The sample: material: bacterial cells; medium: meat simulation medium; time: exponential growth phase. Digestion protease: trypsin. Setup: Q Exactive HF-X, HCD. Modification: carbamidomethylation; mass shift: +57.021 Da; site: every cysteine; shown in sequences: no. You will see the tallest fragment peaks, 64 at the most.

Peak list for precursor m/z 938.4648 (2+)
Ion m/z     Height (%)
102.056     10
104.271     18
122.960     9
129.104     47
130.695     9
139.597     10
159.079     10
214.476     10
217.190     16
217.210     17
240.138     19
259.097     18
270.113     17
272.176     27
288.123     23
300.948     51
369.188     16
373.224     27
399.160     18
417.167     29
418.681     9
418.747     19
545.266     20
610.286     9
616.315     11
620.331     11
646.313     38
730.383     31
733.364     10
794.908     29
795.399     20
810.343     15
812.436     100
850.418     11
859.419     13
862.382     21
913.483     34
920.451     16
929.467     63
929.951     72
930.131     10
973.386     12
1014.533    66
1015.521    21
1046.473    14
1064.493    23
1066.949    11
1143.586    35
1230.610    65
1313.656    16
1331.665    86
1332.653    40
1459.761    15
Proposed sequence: GTEEKTSETTPVNETPR (0.99)
Mods: none
Elemental formula: C76H126N22O33
Calculated mass: 1874.8858 Da
Precursor error: +15.6 ppm
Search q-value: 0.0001
Taxon: Brochothrix thermosphacta
Precursor neutral mass: 1874.915 Da
Order not fixed by the main ion series: G1-T2, P11-V12, N13-E14, P16-R17
Explained peaks: 272.176 = y2 +PR, 373.224 = y3 +T, 616.315 = y5 +NE, 812.436 = y7 +PV, 913.483 = y8 +T, 1014.533 = y9 +T, 1143.586 = y10 +E, 1230.610 = y11 +S, 1331.665 = y12 +T, 1459.761 = y13 +K, 730.383 = y13^2+, 794.908 = y14^2+ +E, 859.419 = y15^2+ +E, 159.079 = b2 +GT, 288.123 = b3 +E, 417.167 = b4 +E, 545.266 = b5 +K, 646.313 = b6 +T, 862.382 = b8 +SE, 1064.493 = b10 +TT, 795.399 = y7-17, 1313.656 = y12-18, 850.418 = y15-18^2+, 270.113 = b3-18, 399.160 = b4-18, 1046.473 = b10-18, 929.467 = prec-18^2+, 929.951 = prec-17^2+, 259.097 = EE internal, 102.056 = Imm-E